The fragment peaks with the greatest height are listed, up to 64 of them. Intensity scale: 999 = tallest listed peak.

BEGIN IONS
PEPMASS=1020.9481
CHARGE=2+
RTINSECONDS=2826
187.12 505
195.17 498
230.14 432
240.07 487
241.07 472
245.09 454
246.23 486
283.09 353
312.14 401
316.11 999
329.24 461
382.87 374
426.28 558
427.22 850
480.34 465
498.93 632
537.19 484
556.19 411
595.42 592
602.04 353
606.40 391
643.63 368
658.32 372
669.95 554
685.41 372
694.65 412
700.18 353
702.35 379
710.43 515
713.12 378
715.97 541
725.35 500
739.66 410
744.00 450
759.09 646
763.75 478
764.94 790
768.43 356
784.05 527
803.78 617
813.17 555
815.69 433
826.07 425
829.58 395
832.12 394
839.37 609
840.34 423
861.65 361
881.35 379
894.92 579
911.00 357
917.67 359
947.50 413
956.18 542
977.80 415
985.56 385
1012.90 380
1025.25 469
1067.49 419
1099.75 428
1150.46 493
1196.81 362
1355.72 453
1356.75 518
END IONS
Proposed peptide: QEADELSGDASVEDDSFVK 99%
PTMs: none; Formula: C84H129N21O38; Mass error: +0.4 ppm; Matched intensity: 22%; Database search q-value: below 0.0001; Protein match: SAFB-like transcription modulator (Sltm, Q8CH25); Protein's organism: Mus musculus; Order not shown by the fragments: Q1-A3, D4-L6, S7-G8, D9-V12, S16-F17, V18-K19
Fragment matches:
m/z 246.23: y2
m/z 480.34: y4
m/z 595.42: y5
m/z 710.43: y6
m/z 839.37: y7
m/z 606.40: y11^2
m/z 1355.72: y13
m/z 329.24: b3
m/z 312.14: b3-NH3
m/z 426.28: b4-H2O
m/z 427.22: b4-NH3
m/z 230.14: a2
m/z 840.34: y7+i

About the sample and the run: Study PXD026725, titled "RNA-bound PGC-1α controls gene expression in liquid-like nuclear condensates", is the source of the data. Sample origin: Mus musculus. Proteolysis: trypsin. Expect fragment mass errors of up to 0.5 m/z.